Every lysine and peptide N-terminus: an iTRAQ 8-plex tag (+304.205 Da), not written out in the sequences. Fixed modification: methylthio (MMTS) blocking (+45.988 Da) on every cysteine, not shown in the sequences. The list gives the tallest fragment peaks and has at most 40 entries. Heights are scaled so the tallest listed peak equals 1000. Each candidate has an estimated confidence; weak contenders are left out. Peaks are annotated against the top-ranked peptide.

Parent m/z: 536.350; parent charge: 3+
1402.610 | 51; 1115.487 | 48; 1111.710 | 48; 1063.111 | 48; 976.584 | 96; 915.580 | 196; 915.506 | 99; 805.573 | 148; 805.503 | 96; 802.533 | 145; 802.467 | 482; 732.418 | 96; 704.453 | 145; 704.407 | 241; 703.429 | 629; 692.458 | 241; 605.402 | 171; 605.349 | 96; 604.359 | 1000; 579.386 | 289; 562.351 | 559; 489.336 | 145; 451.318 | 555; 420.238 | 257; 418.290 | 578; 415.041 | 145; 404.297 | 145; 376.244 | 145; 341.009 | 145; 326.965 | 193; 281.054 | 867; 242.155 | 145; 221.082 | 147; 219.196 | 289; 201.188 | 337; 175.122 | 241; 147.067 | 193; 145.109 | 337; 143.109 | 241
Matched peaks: {"451.32": "y1", "692.46": "y3", "489.34": "b2", "604.36": "b3", "703.43": "b4", "915.58": "b6", "562.35": "y2-NH3"}
Candidate: IADVVLLQK, 99%
Bond coverage: 5 of 8; From protein: Inositol 1,4,5-trisphosphate-gated calcium channel ITPR3 (ITPR3, Q14573); Protein positions: 84-92; Measured neutral mass: 1606.028 Da; Order taken from the database: I1-A2, V5-L6, L7-Q8

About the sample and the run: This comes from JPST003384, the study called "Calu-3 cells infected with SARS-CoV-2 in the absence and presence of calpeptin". Organism(s): Homo sapiens. Experimental condition: strain: Calu-3; material: cells. Enzyme used for proteolysis: trypsin. Acquired on TripleTOF 5600.